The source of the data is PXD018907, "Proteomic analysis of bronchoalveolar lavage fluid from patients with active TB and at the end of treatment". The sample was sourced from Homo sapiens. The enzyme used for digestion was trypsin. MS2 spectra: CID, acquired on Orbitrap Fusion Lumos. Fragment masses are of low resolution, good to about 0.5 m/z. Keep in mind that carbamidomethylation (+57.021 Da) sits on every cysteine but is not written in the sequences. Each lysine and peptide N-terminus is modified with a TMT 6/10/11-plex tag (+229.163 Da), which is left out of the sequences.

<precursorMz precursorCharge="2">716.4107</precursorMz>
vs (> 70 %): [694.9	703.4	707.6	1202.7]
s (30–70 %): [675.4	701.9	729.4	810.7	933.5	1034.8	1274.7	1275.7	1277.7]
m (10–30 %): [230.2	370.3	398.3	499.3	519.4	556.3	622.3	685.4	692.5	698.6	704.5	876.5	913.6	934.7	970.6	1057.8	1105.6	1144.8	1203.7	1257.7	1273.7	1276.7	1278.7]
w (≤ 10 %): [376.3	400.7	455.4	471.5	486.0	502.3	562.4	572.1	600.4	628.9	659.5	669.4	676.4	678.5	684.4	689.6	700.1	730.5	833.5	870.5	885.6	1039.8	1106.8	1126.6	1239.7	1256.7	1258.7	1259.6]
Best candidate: PATGFPLGSSLR, very strong
Formula: C62[13C]4H107N16[15N]O18
Calculated mass: 1430.8085 Da
Precursor error: -1.1 ppm
Explained intensity: 46%
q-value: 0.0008
Neutral mass: 1430.807 Da
Residues whose order the peaks leave open: P6-L7, S9-L11
Peak annotations: a2+ 370.3, b2+ 398.3, b3+ 499.3, y5-NH3+ 502.3, y5+ 519.4, b4+ 556.3, a5+ 675.4, b5-H2O+ 685.4, b5+ 703.4, b5+ isotope 704.5, p-H2O++ 707.6, y7+ 729.4, y7+ isotope 730.5, y8+ 876.5, a7+ 885.6, b7+ 913.6, y9+ 933.5, y9+ isotope 934.7, b8+ 970.6, y10+ 1034.8, y11+ 1105.6, y11+ isotope 1106.8, b10-H2O+ 1126.6, b11-H2O+ 1239.7, b11+ 1257.7, b11+ isotope 1258.7